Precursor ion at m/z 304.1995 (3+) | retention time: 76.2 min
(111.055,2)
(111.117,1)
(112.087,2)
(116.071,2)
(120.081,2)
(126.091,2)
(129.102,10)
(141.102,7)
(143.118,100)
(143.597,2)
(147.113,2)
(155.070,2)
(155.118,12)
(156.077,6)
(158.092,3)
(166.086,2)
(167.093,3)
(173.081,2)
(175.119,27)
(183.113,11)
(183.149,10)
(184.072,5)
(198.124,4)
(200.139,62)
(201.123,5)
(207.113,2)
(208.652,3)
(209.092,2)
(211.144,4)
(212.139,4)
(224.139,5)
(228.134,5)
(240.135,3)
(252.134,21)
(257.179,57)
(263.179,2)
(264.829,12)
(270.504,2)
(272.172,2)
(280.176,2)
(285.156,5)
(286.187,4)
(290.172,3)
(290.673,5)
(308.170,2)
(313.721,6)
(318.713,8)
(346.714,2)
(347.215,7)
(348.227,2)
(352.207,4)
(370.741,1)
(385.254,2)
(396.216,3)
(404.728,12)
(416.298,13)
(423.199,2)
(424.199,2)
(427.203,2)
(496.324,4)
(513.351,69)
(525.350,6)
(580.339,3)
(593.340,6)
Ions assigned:
112.087,R-NH3 immonium
143.118,a2
158.092,y1-NH3
175.119,y1
183.149,internal IP-CO
200.139,internal LN-CO
211.144,internal IP
228.134,internal LN
257.179,y4++
272.172,y2
285.156,b3
313.721,y5++
370.741,y6++
385.254,y3
496.324,y4-NH3
513.351,y4
Rank 1: GLNLKIPR, probability 95%
Molecular formula: C41H75N13O10
Precursor error: +0.8 ppm
Matched intensity: 61%
Backbone bonds with an ion: 6 of 7
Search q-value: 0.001
Observed mass: 909.577 Da

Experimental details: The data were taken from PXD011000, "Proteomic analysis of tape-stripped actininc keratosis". Taxon: Homo sapiens. Recorded for this sample: material: skin stratum corneum (tape strip); clinical group: actinic keratosis lesion. Digestion enzyme: trypsin. Fragmentation: HCD; instrument: Q Exactive.